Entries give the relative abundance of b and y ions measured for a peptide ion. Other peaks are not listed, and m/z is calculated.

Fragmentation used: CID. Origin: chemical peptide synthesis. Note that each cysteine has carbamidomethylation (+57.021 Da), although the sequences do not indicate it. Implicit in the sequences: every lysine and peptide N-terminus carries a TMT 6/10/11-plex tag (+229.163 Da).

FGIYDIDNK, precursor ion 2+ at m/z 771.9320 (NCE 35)
> 376.276=80 [y(1)]
> 377.239=120 [b(1)]
> 434.260=190 [b(2)]
> 490.319=1000 [y(2)]
> 547.344=260 [b(3)]
> 605.346=130 [y(3)]
> 710.407=130 [b(4)]
> 718.430=630 [y(4)]
> 825.434=760 [b(5)]
> 833.457=140 [y(5)]
> 938.518=90 [b(6)]
> 996.520=320 [y(6)]
> 1053.545=880 [b(7)]
> 1109.604=50 [y(7)]
> 1166.625=210 [y(8)]
> 1167.588=130 [b(8)]

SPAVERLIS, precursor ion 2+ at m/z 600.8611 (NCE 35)
> 219.134=10 [y(2)]
> 317.202=280 [b(1)]
> 414.255=20 [b(2)]
> 435.256=580 [b(6)(2+)]
> 442.764=20 [y(8)(2+)]
> 485.292=120 [b(3)]
> 488.319=170 [y(4)]
> 491.798=430 [b(7)(2+)]
> 548.340=1000 [b(8)(2+)]
> 584.361=220 [b(4)]
> 617.362=20 [y(5)]
> 713.403=190 [b(5)]
> 716.430=30 [y(6)]
> 787.467=30 [y(7)]
> 869.504=20 [b(6)]
> 884.520=570 [y(8)]
> 982.588=30 [b(7)]

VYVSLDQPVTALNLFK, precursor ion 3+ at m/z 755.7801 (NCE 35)
> 375.739=21 [y(4)(2+)]
> 376.276=500 [y(1)]
> 518.324=83 [y(7)(2+)]
> 523.344=1000 [y(2)]
> 567.858=21 [y(8)(2+)]
> 591.370=83 [b(3)]
> 636.428=229 [y(3)]
> 678.402=42 [b(4)]
> 680.414=42 [y(10)(2+)]
> 737.927=167 [y(11)(2+)]
> 791.486=62 [b(5)]
> 863.555=208 [y(5)]
> 906.513=42 [b(6)]
> 934.592=62 [y(6)]
> 1034.572=333 [b(7)]
> 1035.640=229 [y(7)]
> 1230.693=83 [b(9)]
> 1231.761=104 [y(9)]

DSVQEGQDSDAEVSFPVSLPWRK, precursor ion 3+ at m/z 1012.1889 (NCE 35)
> 345.197=90 [b(1)]
> 376.276=110 [y(1)]
> 408.258=60 [y(4)(2+)]
> 432.229=80 [b(2)]
> 464.800=30 [y(5)(2+)]
> 508.316=60 [y(6)(2+)]
> 531.298=260 [b(3)]
> 532.377=50 [y(2)]
> 557.850=10 [y(7)(2+)]
> 606.377=390 [y(8)(2+)]
> 659.356=370 [b(4)]
> 679.911=230 [y(9)(2+)]
> 718.456=50 [y(3)]
> 723.427=340 [y(10)(2+)]
> 772.961=570 [y(11)(2+)]
> 788.399=480 [b(5)]
> 815.509=390 [y(4)]
> 837.482=100 [y(12)(2+)]
> 845.420=150 [b(6)]
> 873.001=660 [y(13)(2+)]
> 928.593=160 [y(5)]
> 930.514=80 [y(14)(2+)]
> 973.479=1000 [b(7)]
> 1015.625=80 [y(6)]
> 1088.506=550 [b(8)]
> 1095.573=60 [y(17)(2+)]
> 1114.693=100 [y(7)]
> 1124.084=270 [y(18)(2+)]
> 1175.538=140 [b(9)]
> 1188.605=220 [y(19)(2+)]
> 1211.746=980 [y(8)]
> 1252.635=110 [y(20)(2+)]
> 1290.565=610 [b(10)]
> 1330.146=200 [b(22)(2+)]
> 1345.685=520 [y(22)(2+)]
> 1358.815=140 [y(9)]
> 1361.602=130 [b(11)]
> 1445.847=360 [y(10)]
> 1490.644=260 [b(12)]
> 1544.915=80 [y(11)]
> 1589.713=150 [b(13)]
> 1673.958=20 [y(12)]
> 1676.745=70 [b(14)]
> 1744.995=50 [y(13)]
> 1823.813=120 [b(15)]
> 1947.054=20 [y(15)]